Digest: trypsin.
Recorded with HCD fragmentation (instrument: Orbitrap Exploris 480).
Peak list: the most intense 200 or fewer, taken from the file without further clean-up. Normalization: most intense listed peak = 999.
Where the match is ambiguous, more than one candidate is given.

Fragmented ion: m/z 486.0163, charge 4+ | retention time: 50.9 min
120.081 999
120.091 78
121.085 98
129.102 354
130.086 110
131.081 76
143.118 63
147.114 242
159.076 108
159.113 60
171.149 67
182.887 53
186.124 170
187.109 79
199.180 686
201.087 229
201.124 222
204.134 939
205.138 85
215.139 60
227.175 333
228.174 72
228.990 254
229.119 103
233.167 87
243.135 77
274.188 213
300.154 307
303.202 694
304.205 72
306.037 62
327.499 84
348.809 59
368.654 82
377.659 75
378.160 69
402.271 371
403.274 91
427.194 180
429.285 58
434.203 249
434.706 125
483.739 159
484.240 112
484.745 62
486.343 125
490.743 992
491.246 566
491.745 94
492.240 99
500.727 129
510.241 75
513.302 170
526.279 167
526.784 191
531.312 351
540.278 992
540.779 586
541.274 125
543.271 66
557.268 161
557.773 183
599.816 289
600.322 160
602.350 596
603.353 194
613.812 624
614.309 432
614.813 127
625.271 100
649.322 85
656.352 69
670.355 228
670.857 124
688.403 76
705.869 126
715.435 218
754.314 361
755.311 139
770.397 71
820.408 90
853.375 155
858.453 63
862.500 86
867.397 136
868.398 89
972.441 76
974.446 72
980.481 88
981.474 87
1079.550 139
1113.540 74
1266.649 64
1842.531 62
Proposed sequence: ILEDTRHDVFLAEVVGK
Confidence in the match: 99%
Modified residues: none; Elemental formula: C87H141N23O27; Error: -0.3 ppm; Explained intensity: 69%; Residues whose order the peaks leave open: E3-D8
Peak labels: 120.081: imm F | 490.743: b8++ | 540.278: b9++ | 204.134: y2+ | 303.202: y3+ | 199.180: a2+ | 613.812: b10++ | 602.350: y6+ | 540.779: b9++ isotope | 491.246: b8++ isotope | 614.309: b10++ isotope | 402.271: y4+ | 129.102: y1-H2O+ | 531.312: y5+ | 227.175: b2+ | 300.154: internal AEV | 147.114: y1+ | 201.087: internal AE | 670.355: b11++ | 201.124: internal EV-CO | 715.435: y7+ | 603.353: y6+ isotope | 186.124: y2-H2O+ | 513.302: y5-H2O+ | 1079.550: b9+ | 614.813: b10++ 2nd isotope | 705.869: b12++ | 670.857: b11++ isotope | 130.086: y1-NH3+ | 229.119: internal EV | 121.085: imm F isotope | 491.745: b8++ 2nd isotope | 403.274: y4+ isotope | 980.481: b8+ | 862.500: y8+ | 205.138: y2+ isotope | 327.499: b8+++ | 187.109: y2-NH3+ | 243.135: internal LE | 510.241: internal DTRH | 304.205: y3+ isotope | 770.397: b13++ | 215.139: internal LE-CO